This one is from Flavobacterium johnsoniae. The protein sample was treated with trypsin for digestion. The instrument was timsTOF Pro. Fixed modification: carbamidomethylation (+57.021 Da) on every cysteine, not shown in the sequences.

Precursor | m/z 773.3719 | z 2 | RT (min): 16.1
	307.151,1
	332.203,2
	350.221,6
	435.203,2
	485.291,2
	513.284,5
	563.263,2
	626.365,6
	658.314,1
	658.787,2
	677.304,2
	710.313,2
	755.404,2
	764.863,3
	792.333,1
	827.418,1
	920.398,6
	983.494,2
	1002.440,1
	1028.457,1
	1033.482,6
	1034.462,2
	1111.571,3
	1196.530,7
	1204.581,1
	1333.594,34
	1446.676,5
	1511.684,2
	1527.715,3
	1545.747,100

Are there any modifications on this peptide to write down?
No, there is none to report.

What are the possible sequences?
VLHYIENNQQCK
Assignment confidence: 99%

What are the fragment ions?
435.203 y3
563.263 y4
677.304 y5
920.398 y7
1033.482 y8
1196.530 y9
1333.594 y10
1446.676 y11
350.221 b3
513.284 b4
626.365 b5
755.404 b6
983.494 b8
1111.571 b9
658.787 y10-17(2+)
332.203 b3-18
485.291 a4
764.863 prec-17(2+)
1545.747 prec